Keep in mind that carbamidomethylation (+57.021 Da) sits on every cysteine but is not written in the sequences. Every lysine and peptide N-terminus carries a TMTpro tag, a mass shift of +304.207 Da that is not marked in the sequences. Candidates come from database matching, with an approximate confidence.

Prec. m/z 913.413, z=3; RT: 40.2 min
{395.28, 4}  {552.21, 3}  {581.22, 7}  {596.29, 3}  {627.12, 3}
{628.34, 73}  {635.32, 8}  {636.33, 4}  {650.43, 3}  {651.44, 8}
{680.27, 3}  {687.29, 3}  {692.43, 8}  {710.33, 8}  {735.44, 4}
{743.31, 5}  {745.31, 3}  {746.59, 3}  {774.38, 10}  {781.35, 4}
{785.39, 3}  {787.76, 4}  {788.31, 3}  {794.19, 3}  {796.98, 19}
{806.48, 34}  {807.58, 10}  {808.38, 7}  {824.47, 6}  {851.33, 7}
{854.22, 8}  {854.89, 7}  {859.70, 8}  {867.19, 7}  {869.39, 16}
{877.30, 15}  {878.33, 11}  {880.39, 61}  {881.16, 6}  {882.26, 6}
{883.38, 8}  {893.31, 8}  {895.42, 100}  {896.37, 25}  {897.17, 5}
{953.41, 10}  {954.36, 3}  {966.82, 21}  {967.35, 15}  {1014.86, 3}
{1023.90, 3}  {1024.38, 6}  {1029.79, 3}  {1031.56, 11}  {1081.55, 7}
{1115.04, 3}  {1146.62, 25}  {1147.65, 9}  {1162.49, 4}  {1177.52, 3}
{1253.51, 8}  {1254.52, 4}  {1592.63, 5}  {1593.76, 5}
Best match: GTTQNPQDPNQGDGAGDAEADYGR (confidence 99%)
Theoretical neutral mass: 2737.2136 Da; Backbone bonds with an ion: 14 of 23; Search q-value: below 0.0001; Source protein: chitinase (KY5_0974, A0A291Q306); Precursor neutral mass: 2737.217 Da
Assignments:
ion	m/z
b5	806.48
y8	896.37
b8	1146.62
y19^2+	966.82
y16^2+	796.98
b7	1031.56
y9	953.41
b5 13C	807.58
b8 13C	1147.65
y17^2+	854.22
b4	692.43
b15^2+	893.31
y6	710.33
y13	1253.51
y11	1081.55
y5	581.22
y10	1024.38
y8 13C	897.17
y16	1592.63
y16 13C	1593.76
y7	781.35
y13 13C	1254.52
y3	395.28
b20^2+	1115.04
y20^2+	1023.90
y9 13C	954.36

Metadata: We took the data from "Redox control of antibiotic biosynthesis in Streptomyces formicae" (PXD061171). Biological source: Streptomyces formicae. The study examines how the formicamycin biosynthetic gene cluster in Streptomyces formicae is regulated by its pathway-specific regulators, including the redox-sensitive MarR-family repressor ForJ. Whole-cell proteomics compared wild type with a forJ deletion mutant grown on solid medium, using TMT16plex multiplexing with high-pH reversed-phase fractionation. Sample details: material: whole-cell biomass; medium: SFM agar; time: 5 days growth. For digestion, trypsin was used. Note that the data were acquired on Orbitrap Eclipse with CID fragmentation. MS2 resolution: low (0.5 m/z tolerance).